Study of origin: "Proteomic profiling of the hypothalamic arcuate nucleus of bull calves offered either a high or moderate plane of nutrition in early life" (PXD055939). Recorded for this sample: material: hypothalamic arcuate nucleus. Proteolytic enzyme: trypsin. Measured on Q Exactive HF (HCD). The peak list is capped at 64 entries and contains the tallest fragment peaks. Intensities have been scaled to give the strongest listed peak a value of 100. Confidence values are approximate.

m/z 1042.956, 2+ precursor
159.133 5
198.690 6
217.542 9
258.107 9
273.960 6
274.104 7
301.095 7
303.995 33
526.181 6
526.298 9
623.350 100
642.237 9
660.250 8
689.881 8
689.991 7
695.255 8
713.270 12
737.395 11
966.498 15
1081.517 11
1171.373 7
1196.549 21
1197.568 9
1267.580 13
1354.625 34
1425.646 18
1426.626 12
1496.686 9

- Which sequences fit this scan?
  SEGEGEAASADDGTANPPGAGPK
Confidence in the match: very high

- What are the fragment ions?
  258.11	int GEA
274.10	b3
526.30	y6
623.35	y7
642.24	b7-H2O
660.25	b7
713.27	b8-H2O
737.40	y8
966.50	y11
1081.52	y12
1196.55	y13
1267.58	y14
1354.63	y15
1425.65	y16
1496.69	y17